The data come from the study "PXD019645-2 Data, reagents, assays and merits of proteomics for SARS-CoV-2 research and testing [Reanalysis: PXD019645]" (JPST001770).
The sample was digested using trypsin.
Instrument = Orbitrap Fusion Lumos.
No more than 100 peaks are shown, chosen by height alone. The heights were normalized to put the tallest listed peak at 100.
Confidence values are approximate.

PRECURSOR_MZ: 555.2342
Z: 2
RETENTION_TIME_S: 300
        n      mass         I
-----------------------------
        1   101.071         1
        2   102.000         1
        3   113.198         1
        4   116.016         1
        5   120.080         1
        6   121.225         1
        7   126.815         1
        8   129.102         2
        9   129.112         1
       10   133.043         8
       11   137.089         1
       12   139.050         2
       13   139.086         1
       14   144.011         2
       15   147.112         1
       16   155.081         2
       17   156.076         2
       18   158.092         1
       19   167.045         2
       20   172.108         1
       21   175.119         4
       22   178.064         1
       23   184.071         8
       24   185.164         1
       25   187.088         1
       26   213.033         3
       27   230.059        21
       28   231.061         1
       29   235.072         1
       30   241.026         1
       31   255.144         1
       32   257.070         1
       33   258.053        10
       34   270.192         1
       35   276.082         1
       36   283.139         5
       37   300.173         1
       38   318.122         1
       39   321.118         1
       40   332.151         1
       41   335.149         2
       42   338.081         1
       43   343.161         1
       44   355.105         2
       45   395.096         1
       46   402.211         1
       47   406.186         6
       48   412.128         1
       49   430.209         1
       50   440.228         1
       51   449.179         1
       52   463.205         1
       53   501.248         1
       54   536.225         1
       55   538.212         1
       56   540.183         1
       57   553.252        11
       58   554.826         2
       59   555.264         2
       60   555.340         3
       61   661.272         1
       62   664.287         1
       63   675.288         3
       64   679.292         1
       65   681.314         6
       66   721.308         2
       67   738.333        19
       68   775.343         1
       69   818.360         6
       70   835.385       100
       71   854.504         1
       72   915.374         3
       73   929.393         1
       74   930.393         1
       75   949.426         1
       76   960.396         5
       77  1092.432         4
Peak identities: 175.119 -> y1 +R; 335.149 -> y2 +C[+57.0215]; 406.186 -> y3 +A; 553.252 -> y4 +F; 681.314 -> y5 +Q; 738.333 -> y6 +G; 835.385 -> y7 +P; 949.426 -> y8 +N; 158.092 -> y1-NH3; 318.122 -> y2-NH3; 536.225 -> y4-NH3; 664.287 -> y5-NH3; 721.308 -> y6-NH3; 818.360 -> y7-NH3; 257.070 -> b2-H2O; 258.053 -> b2-NH3; 355.105 -> b3-NH3; 412.128 -> b4-NH3; 540.183 -> b5-NH3; 133.043 -> a1; 155.081 -> int PG; 283.139 -> int PGQ; 430.209 -> int PGQF; 501.248 -> int PGQFA; 661.272 -> int PGQFAC[+57.0215]; 101.071 -> imm(Q); 120.080 -> imm(F); 129.112 -> imm(R)
Leading candidate: C[+57.0215]NPGQFAC[+57.0215]R
Conf.: near certain, 99%
Mods: carbamidomethylation on C1 and carbamidomethylation on C8
Elemental formula: C44H68N16O14S2
Mass error: -0.3 ppm
Matched intensity: 69%
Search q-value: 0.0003
Precursor neutral mass: 1108.454 Da